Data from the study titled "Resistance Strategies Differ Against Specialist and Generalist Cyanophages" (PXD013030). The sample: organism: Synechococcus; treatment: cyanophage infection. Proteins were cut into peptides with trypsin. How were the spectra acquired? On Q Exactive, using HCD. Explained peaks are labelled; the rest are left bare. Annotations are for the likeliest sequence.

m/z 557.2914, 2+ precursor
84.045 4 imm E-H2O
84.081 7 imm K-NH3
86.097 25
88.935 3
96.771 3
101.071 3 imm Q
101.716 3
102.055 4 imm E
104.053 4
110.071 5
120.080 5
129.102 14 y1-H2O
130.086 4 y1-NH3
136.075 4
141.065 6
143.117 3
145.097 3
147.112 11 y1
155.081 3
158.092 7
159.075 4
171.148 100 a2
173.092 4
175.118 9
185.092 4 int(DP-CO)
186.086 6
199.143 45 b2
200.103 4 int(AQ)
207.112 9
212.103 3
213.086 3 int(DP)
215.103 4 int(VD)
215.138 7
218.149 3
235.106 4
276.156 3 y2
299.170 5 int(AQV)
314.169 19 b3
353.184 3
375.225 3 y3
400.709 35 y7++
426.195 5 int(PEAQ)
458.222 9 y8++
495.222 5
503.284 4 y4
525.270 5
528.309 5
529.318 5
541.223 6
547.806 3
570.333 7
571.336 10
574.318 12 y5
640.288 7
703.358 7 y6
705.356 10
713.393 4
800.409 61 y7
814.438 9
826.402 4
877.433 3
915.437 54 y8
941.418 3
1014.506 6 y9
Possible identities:
- VVDPEAQVEK (firm, 99%)
Modified residues: none | Formula: C48H80N12O18 | Calculated mass: 1112.5714 Da | Precursor mass error: -2.8 ppm | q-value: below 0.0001 | Measured neutral mass: 1112.568 Da | Stretches of unproven order: none